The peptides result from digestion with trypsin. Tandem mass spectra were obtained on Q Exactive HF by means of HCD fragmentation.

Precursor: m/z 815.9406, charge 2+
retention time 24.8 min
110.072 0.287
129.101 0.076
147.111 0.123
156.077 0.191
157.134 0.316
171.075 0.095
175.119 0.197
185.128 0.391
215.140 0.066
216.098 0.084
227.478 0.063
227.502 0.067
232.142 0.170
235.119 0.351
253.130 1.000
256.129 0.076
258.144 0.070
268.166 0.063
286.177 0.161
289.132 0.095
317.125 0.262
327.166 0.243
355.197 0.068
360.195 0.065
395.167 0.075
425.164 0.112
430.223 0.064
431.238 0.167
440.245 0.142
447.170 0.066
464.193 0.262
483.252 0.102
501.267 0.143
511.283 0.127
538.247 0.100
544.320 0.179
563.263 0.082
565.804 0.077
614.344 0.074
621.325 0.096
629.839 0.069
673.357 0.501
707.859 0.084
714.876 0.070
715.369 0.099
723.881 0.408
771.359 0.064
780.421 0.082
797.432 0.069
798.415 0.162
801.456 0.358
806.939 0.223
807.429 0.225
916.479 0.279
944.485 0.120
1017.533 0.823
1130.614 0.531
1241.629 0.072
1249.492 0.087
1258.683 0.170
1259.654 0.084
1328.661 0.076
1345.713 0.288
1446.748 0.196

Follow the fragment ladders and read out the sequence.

The precursor ion at m/z 815.9406 carries charge 2+, so its neutral mass is 1629.867 Da.

y ions, from the C-terminus, starting at water plus a proton (19.018):
y1 175.119: +156.101 = R
y2 232.142: +57.023 = G
y3 360.195: +128.053 = Q
y4 431.238: +71.043 = A
y5 544.320: +113.082 = L/I
y6 673.357: +129.037 = E
y7 801.456: +128.099 = K
y8 916.479: +115.023 = D
y9 1017.533: +101.054 = T
y10 1130.614: +113.081 = L/I
y11 1258.683: +128.069 = Q
y12 1345.713: +87.030 = S
y13 1446.748: +101.035 = T
Delta mass, final y ion to intact peptide (MH+): 184.13 = a gap that fits A + L/I (order open)

b ladder from the N-terminus, baseline proton = 1.007:
b2 185.128: +184.121 = a gap that fits A + L/I (order open)
b3 286.177: +101.049 = T
b5 501.267: +215.090 = a gap that fits N + T, or Q + S (order open)
b6 614.344: +113.077 = L/I

Reading, N- to C-terminus: [gap 184.121]TSQLTDKELAQGR (unresolved stretches are given as masses). L stands for leucine or isoleucine, which have the same mass.

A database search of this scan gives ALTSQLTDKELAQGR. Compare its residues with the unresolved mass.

The gap of 184.121 is AL, calculated 184.121.
Calculated mass 1629.869 Da; observed 1629.867 Da.

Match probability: 99%
Interpreted peaks:
a2+: 157.134
y1+: 175.119
b2+: 185.128
internal-LT: 215.140
internal-SQ: 216.098
y2+: 232.142
internal-KE: 258.144
b3-H2O+: 268.166
b3+: 286.177
b4-H2O+: 355.197
y3+: 360.195
y4+: 431.238
b5-H2O+: 483.252
b5+: 501.267
y5+: 544.320
y10++: 565.804
b6+: 614.344
y11-NH3++: 621.325
y11++: 629.839
y6+: 673.357
y13-H2O++: 714.876
y13-NH3++: 715.369
y13++: 723.881
y14++: 780.421
y7+: 801.456
precursor-H2O++: 806.939
precursor-NH3++: 807.429
y8+: 916.479
y9+: 1017.533
y10+: 1130.614
y11-NH3+: 1241.629
y11+: 1258.683
y12-NH3+: 1328.661
y12+: 1345.713
y13+: 1446.748